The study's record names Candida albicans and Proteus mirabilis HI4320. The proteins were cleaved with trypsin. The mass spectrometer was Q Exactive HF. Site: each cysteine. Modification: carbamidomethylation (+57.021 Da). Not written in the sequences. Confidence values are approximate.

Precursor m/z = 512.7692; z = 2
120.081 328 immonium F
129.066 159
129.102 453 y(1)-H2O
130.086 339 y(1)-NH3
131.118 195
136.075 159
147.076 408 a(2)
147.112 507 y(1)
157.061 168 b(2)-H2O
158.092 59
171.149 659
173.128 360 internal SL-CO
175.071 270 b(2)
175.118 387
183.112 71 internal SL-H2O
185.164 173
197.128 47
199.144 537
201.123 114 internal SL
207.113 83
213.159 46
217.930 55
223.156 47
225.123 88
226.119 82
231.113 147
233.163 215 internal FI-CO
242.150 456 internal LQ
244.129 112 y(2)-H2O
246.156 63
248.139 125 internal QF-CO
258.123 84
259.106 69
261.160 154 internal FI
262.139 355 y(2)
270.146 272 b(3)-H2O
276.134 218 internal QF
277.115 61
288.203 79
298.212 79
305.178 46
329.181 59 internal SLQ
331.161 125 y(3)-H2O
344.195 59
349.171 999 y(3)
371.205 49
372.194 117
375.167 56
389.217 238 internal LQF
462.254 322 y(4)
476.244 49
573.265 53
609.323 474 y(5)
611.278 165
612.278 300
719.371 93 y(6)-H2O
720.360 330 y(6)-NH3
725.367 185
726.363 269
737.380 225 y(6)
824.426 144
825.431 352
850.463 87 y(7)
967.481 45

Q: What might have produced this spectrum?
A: SSLQFISDK
Est. probability: 99%

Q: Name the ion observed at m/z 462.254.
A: m/z 462.254 is due to y(4), that is, the last 4 residues (ISDK), charge 1+.